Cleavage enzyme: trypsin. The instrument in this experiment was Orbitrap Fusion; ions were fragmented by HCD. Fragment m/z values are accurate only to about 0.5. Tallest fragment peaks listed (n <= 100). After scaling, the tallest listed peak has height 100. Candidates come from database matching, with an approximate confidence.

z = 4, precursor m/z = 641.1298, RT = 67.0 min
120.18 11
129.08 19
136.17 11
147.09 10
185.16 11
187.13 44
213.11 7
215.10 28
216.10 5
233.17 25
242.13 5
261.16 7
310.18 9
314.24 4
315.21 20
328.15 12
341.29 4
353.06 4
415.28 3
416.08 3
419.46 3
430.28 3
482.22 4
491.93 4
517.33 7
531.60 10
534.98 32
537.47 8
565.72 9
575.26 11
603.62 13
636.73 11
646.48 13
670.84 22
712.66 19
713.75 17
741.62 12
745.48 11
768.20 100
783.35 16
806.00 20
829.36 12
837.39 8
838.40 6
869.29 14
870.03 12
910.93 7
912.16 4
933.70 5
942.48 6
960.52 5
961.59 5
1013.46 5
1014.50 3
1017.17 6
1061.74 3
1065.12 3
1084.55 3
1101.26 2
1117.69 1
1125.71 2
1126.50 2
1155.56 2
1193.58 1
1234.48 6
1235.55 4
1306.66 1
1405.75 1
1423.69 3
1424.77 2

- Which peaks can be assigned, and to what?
  - y1 +K, 147.09
- y3 +PA, 315.21
- y4 +D, 430.28
- y8, 829.36
- y8^2, 415.28
- y9 +I, 942.48
- y10 +A, 1013.46
- y11 +A, 1084.55
- y12 +A, 1155.56
- y15 +PAT, 1424.77
- y18^2 +PES, 869.29
- y19^2 +K, 933.70
- y23^3, 745.48
- y24^3 +L, 783.35
- b2 +TL, 215.10
- b3 +L, 328.15
- b25^3, 806.00
- y1-H2O, 129.08
- b3-H2O, 310.18
- a2, 187.13
- y22^3 or y15^2, 712.66
- prec-H2O^4, 636.73
- y10+i, 1014.50

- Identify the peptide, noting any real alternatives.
  TLLVGVIKPESPATAAAILASKDPAK (confidence 99%)

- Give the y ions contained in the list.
  y1, y3, y4, y8, y9, y10, y11, y12, y15, y18, y19, y23 and y24.